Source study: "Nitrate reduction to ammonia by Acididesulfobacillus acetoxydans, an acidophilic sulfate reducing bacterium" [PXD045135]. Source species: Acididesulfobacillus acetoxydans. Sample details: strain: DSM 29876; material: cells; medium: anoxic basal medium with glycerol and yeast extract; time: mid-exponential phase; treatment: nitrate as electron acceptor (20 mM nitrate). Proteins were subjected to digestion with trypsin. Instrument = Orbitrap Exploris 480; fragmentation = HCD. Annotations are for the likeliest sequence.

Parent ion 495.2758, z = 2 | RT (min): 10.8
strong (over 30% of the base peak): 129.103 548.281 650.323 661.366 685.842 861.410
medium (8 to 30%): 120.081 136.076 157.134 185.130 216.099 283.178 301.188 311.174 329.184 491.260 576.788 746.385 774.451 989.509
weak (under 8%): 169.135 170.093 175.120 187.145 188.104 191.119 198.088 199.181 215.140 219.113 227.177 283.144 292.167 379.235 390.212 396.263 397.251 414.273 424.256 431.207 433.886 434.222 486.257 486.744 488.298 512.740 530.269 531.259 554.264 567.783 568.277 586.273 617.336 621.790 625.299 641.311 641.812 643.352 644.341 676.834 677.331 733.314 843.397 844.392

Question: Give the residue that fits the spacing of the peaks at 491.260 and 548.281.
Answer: A gap of 57.021 fits glycine (G), residue mass 57.021.

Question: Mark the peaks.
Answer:
y1 175.120
internal-TI-28 187.145
a3 188.104
b3-18 198.088
internal-IL-28 199.181
internal-TI 215.140
b3 216.099
internal-IL 227.177
a4 301.188
b4-18 311.174
b4 329.184
y3 390.212
b5-18 424.256
y4 491.260
y5-18 530.269
y5-17 531.259
y5 548.281
y6-18 643.352
y6-17 644.341
y6 661.366
y7 774.451

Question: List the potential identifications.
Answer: GGTILGTTNR
Match confidence: high
Further peaks fit a co-eluting peptide: LAFYKDEENRAK, 3+, precursor 495.26. Ions: b2 185.130, y4 488.298, y5 617.336, y6 746.385, y7 861.410, y8 989.509